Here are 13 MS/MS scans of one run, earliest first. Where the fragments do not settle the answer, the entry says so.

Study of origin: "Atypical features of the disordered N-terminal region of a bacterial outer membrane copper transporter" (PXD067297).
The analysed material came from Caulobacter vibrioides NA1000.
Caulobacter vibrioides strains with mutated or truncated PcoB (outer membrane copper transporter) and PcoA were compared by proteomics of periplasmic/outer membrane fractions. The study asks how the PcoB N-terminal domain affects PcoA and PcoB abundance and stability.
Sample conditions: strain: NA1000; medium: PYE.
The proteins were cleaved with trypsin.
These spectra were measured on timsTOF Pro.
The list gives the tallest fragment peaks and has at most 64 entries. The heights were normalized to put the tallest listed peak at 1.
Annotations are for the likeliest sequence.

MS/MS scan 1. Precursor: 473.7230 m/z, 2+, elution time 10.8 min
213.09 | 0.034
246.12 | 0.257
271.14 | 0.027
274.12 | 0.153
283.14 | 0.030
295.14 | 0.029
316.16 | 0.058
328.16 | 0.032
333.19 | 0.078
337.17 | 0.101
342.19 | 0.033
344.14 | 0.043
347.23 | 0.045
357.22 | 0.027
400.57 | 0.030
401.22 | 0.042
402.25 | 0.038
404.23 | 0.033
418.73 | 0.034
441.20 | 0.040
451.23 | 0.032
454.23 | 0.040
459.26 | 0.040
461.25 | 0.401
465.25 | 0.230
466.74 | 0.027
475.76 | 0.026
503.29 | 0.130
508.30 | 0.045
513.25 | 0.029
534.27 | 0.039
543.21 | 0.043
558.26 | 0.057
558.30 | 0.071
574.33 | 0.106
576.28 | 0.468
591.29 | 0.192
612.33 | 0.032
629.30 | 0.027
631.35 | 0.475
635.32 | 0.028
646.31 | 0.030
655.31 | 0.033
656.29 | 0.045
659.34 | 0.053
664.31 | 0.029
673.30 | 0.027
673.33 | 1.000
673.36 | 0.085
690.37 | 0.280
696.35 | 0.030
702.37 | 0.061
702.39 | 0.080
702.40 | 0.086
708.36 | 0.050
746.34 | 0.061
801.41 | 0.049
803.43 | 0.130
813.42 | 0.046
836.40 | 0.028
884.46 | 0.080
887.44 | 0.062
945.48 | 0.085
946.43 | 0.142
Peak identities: -
Top candidate: none found

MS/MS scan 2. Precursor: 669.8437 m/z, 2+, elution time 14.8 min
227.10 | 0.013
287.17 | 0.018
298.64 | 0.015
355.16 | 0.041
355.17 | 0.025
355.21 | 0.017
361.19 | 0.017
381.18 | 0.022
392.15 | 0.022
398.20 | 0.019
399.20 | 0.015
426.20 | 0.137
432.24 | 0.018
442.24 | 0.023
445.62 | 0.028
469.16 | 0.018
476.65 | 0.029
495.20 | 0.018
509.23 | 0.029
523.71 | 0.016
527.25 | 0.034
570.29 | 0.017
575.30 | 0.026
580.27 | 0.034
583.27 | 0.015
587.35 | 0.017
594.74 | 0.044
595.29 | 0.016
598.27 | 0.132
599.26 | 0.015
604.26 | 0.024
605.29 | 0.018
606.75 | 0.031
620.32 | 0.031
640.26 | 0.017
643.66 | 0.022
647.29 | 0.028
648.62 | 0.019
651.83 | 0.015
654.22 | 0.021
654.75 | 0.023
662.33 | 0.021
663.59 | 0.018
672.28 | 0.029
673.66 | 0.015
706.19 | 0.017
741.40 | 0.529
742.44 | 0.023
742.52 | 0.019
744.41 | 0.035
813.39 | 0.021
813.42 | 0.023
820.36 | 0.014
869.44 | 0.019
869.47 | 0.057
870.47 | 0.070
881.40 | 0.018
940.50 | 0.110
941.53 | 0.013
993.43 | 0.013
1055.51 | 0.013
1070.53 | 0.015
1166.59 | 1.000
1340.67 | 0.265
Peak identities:
741.40 y9
869.47 y11
940.50 y12
1166.59 y14
527.25 b6
598.27 b7
398.20 y10-NH3²⁺
381.18 b4-H2O
509.23 b6-H2O
580.27 b7-H2O
570.29 a7
227.10 internal PE
426.20 internal PEAGA
Top candidate: TAPEAGAPAAAAGGAR [70%]

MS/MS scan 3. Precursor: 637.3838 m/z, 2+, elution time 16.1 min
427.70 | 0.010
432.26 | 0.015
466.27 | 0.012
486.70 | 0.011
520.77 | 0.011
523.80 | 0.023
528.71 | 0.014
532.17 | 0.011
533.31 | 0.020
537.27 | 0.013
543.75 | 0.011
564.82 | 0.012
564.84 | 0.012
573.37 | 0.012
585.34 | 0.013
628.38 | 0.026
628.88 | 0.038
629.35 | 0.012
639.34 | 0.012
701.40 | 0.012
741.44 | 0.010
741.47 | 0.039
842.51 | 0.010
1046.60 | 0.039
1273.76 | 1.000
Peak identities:
573.37 y4
741.47 y6
842.51 y7
1046.60 y9
523.80 y9²⁺
432.26 b4
533.31 b5
701.40 b7
564.82 y10-NH3²⁺
628.38 precursor-H2O²⁺
628.88 precursor-NH3²⁺
1273.76 precursor
Top candidate: KVGFTPAK[Carbamidomethyl]QLK [35%]

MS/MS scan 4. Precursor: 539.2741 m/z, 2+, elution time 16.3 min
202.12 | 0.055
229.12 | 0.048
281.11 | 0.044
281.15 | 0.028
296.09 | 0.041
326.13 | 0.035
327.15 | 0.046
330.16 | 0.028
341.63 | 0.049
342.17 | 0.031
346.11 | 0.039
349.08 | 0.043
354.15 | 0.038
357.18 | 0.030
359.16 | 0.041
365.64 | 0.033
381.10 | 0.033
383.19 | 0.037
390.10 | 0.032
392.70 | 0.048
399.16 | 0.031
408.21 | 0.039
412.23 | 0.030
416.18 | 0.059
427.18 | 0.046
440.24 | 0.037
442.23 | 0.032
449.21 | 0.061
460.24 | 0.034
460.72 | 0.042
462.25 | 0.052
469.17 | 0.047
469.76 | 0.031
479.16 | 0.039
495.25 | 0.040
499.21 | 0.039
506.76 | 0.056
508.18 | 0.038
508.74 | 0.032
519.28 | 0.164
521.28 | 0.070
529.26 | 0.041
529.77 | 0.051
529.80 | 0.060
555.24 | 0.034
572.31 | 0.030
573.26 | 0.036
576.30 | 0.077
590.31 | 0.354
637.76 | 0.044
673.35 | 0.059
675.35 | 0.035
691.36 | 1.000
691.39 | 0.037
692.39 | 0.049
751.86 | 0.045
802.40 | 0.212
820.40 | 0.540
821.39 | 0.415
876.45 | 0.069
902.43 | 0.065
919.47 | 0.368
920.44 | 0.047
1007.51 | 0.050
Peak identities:
462.25 y4
519.28 y5
590.31 y6
691.36 y7
820.40 y8
919.47 y9
460.24 y9²⁺
673.35 y7-H2O
802.40 y8-H2O
229.12 internal VE
357.18 internal AGDL
359.16 internal ETAG
Top candidate: ASVETAGDLSK [99%]
Calculated mass: 1076.5350 Da
Source protein: Probable acyl carrier protein CCNA_01221 (CCNA_01221, A0A0H3C7L7)
Protein positions: 67-77
Order not fixed by the main ion series: A1-S2, D8-K11

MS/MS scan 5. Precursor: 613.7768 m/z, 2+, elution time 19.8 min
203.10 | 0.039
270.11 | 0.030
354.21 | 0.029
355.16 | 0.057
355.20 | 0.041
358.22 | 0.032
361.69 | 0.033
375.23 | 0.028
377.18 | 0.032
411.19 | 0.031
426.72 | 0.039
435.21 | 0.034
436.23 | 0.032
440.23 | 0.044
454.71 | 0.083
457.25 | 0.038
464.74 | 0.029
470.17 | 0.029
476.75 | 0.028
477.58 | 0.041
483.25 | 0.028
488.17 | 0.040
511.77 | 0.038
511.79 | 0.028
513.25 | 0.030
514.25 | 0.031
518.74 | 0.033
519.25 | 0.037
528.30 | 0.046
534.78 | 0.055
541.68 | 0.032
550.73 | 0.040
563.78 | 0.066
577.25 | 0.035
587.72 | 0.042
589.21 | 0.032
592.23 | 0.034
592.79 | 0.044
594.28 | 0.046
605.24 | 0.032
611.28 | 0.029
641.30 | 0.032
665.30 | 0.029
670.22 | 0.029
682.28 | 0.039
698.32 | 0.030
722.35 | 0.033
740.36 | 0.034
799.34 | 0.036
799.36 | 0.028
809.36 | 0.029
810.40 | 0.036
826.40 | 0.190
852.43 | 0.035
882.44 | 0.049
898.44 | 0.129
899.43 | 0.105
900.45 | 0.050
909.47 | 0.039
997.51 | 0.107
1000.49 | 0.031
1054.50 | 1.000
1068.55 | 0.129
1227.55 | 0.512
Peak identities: -
Top candidate: no reliable match

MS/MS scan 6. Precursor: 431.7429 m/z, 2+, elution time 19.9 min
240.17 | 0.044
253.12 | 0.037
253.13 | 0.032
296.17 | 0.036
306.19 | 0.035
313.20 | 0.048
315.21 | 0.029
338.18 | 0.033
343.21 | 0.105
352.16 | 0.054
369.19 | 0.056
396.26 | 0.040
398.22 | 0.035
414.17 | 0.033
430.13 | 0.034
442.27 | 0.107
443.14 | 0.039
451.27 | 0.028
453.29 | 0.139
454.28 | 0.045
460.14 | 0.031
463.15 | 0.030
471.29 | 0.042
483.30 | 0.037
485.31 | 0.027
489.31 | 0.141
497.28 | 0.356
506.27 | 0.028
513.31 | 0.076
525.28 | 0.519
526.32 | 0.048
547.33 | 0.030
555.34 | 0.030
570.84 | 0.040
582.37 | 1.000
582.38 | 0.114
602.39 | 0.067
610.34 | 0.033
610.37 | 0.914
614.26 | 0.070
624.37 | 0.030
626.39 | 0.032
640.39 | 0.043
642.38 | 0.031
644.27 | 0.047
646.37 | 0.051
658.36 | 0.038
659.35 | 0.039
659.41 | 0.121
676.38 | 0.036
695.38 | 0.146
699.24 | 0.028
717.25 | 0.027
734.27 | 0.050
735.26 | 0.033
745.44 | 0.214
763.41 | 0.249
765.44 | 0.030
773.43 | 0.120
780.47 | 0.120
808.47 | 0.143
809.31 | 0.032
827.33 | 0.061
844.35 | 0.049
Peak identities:
253.12 y2
676.38 y6
763.41 y7
343.21 b3
497.28 b5
610.37 b6
773.43 b7
659.35 y6-NH3
315.21 a3
582.37 a6
745.44 a7
398.22 internal SRPG
Top candidate: VSRPGIYA [99%]
Calculated mass: 861.4709 Da
Source protein: AMP nucleosidase (amn, A0A0H3C461)
Protein positions: 74-81
Order not fixed by the main ion series: P4-G5

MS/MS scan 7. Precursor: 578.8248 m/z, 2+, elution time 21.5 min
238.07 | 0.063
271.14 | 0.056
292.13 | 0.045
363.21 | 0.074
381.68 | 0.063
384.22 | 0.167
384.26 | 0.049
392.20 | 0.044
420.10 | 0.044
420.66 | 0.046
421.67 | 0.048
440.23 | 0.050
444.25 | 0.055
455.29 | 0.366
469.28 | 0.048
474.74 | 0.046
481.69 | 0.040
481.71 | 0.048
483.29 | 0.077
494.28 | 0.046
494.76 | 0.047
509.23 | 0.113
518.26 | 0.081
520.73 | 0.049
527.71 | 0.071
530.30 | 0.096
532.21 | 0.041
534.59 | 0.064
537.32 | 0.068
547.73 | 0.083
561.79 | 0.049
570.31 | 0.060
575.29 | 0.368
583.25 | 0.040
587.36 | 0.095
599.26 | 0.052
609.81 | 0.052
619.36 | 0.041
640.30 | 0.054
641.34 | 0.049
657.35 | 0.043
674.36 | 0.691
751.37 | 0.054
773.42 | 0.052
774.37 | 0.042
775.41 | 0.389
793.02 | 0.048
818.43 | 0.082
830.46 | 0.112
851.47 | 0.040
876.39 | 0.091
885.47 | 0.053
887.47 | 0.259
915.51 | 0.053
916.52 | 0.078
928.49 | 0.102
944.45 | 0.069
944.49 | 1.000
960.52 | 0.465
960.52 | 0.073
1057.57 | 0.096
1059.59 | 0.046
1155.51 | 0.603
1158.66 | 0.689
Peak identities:
518.26 y5
575.29 y6
674.36 y7
773.42 y8
830.46 y9
887.47 y10
944.49 y11
1057.57 y12
384.22 b5
483.29 b6
455.29 a6
570.31 precursor-NH3²⁺
271.14 internal GGGV
Top candidate: VLGGGVVGSNAAR [99%]
Calculated mass: 1155.6360 Da
Source protein: Alanine dehydrogenase (CCNA_03689, A0A0H3CC84)
Protein positions: 173-185
Order not fixed by the main ion series: S9-R13

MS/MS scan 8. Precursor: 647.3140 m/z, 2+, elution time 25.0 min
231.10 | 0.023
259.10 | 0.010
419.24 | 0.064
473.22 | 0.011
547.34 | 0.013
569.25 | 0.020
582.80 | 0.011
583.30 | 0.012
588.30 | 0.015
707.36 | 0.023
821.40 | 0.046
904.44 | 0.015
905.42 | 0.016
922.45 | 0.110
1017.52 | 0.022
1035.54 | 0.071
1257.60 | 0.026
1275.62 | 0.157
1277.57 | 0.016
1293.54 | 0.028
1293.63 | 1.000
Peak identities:
419.24 y3
547.34 y4
707.36 y5
821.40 y6
922.45 y7
1035.54 y8
582.80 y9²⁺
259.10 b2
473.22 b4
904.44 y7-H2O
905.42 y7-NH3
1017.52 y8-H2O
569.25 b5-H2O
231.10 a2
1293.63 precursor
583.30 y9²⁺ isotope
Top candidate: EEITNC[Carbamidomethyl]KPFR [99%]
Calculated mass: 1292.6183 Da
Source protein: TonB-dependent outer membrane receptor ChvT (chvT, A0A0H3CCA6)
Protein positions: 594-603
Order not fixed by the main ion series: P8-R10

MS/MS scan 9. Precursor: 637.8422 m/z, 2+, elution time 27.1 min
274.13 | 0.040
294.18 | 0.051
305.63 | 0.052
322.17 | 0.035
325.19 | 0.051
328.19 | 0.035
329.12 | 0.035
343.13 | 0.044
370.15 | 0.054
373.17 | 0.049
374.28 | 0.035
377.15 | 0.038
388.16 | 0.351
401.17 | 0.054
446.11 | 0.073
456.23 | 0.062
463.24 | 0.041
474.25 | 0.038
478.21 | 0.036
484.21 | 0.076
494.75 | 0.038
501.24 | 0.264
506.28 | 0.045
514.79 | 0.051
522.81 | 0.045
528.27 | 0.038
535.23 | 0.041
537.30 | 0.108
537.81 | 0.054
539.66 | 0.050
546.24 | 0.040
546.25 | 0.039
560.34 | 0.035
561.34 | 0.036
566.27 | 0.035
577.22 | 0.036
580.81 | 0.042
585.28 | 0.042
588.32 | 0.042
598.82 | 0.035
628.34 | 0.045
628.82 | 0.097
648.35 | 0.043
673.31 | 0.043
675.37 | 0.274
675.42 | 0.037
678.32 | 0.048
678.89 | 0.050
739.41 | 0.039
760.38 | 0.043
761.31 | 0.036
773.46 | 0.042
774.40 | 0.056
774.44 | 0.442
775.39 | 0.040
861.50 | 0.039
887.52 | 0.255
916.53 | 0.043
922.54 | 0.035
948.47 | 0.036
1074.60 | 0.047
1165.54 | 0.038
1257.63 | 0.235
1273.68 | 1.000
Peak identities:
374.28 y3
560.34 y5
675.37 y6
774.44 y7
887.52 y8
537.30 y9²⁺
580.81 y10²⁺
388.16 b3
501.24 b4
370.15 b3-H2O
484.21 b4-NH3
328.19 internal LVN[Deamidated]
Top candidate: NSWLVN[Deamidated]ADVKK [99%]
Calculated mass: 1273.6667 Da
Source protein: OmpW family outer membrane cation channel (ompW, A0A0H3C811)
Protein positions: 171-181
Order not fixed by the main ion series: A7-D8, V9-K11

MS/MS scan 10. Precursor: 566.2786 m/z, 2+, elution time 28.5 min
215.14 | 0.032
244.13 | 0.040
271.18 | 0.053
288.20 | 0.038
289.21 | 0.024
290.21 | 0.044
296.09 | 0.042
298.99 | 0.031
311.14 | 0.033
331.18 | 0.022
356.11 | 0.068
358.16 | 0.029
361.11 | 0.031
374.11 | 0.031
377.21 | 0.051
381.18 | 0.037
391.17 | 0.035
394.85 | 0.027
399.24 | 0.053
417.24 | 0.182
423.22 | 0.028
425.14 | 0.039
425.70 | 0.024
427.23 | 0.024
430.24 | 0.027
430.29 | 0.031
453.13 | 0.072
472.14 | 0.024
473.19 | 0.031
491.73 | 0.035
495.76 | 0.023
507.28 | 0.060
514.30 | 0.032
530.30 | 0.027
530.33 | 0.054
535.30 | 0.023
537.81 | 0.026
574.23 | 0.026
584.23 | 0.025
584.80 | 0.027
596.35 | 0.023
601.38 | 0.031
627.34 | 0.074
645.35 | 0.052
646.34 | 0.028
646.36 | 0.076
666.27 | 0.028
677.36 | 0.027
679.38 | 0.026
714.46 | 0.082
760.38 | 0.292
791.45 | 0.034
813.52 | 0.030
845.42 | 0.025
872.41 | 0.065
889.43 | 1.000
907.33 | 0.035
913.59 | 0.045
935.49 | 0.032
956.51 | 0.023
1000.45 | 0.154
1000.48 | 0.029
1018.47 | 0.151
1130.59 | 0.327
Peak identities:
288.20 y2
417.24 y3
530.33 y4
645.35 y5
760.38 y6
889.43 y7
1018.47 y8
271.18 y2-NH3
399.24 y3-H2O
627.34 y5-H2O
872.41 y7-NH3
1000.45 y8-H2O
584.23 b5-H2O
215.14 a2
358.16 internal DLE
473.19 internal EDDL
Top candidate: LEEDDLEIR [99%]
Calculated mass: 1130.5455 Da
Source protein: Patatin-like phospholipase (CCNA_03494, A0A0H3CD81)
Protein positions: 38-46
Order not fixed by the main ion series: I8-R9

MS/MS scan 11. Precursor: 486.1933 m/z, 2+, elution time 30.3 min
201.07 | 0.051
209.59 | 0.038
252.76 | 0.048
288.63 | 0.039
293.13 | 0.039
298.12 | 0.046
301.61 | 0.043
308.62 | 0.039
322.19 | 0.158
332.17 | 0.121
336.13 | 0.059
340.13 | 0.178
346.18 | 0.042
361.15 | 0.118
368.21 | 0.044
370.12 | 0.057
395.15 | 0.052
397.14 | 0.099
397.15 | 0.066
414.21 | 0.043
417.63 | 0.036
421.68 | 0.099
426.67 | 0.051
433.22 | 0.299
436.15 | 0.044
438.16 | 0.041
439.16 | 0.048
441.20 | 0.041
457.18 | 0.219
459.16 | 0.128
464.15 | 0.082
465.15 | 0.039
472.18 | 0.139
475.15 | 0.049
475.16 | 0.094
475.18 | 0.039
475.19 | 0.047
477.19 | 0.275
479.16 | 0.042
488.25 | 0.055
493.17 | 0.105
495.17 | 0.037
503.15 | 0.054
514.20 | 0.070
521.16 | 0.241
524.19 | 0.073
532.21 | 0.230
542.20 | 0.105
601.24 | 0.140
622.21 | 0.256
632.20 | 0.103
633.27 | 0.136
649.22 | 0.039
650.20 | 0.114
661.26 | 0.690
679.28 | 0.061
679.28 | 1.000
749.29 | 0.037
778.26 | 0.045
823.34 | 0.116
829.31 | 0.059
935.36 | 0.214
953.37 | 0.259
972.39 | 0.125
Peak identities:
322.19 y2
475.19 y3
532.21 y4
679.28 y5
421.68 y6²⁺
650.20 b5
457.18 y3-H2O
514.20 y4-H2O
661.26 y5-H2O
632.20 b5-H2O
622.21 a5
477.19 precursor-H2O²⁺
521.16 internal YFGE[Cation:Al]
Top candidate: EYFGEFR with an aluminium ion in place of three protons (+23.958 Da) (unlocalised) [90%]
Source protein: TonB-dependent outer membrane receptor ChvT (chvT, A0A0H3CCA6)
Protein positions: 694-700

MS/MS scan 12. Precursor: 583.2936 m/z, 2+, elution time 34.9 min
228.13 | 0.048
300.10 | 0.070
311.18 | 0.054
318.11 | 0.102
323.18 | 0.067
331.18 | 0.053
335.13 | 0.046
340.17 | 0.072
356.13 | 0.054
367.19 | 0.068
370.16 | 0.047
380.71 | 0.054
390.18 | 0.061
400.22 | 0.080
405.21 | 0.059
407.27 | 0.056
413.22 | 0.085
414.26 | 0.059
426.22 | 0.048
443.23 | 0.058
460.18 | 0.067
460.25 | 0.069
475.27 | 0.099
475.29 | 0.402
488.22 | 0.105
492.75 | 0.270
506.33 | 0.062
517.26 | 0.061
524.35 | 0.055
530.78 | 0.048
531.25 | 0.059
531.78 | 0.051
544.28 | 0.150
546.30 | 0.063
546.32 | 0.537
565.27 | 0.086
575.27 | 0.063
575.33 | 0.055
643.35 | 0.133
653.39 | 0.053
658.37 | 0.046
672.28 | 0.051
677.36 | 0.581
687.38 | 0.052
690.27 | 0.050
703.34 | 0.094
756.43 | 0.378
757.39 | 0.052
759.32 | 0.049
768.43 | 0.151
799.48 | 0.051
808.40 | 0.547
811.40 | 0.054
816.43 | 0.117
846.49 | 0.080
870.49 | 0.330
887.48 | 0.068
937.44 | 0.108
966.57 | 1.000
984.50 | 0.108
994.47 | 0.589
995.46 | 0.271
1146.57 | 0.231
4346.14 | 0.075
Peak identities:
475.29 y4
546.32 y5
677.36 y6
808.40 y7
937.44 y8
994.47 y9
488.22 b5
672.28 b7-H2O
759.32 b8-H2O
318.11 internal GEM
Top candidate: GLGEMMASQLK at M+1 [99%]
Calculated mass: 1163.5679 Da
Source protein: DNA topoisomerase 4 subunit B (parE, O54479)
Protein positions: 630-640
Order not fixed by the main ion series: G1-L2, S8-K11

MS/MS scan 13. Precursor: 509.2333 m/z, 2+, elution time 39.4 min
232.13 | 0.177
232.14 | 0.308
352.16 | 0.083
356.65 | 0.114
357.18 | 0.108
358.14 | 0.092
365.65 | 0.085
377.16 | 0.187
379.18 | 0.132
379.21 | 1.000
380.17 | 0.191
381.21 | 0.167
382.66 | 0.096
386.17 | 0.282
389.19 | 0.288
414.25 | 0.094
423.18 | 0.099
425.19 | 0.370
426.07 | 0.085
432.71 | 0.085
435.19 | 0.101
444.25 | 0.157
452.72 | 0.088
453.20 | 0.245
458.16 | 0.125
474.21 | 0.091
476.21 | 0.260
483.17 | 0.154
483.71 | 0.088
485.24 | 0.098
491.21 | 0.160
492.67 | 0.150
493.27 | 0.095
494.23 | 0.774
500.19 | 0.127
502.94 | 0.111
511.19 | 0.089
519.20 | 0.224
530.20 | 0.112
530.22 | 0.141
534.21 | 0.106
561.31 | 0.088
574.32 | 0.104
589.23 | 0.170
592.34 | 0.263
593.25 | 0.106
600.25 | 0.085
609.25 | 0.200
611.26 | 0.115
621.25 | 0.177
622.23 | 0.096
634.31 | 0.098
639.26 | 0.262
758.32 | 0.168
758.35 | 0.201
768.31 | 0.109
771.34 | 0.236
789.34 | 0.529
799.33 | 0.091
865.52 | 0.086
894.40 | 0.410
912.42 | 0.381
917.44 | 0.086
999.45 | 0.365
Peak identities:
232.14 y2
379.21 y3
589.23 y5
789.34 y7
639.26 b6
500.19 y4-H2O
771.34 y7-H2O
386.17 y7-H2O²⁺
621.25 b6-H2O
768.31 b7-H2O
611.26 a6
Top candidate: DISLADFGR with an aluminium ion in place of three protons (+23.958 Da) (unlocalised) [90%]
Source protein: Adenosylhomocysteinase (ahcY, Q9ABH0)
Protein positions: 8-16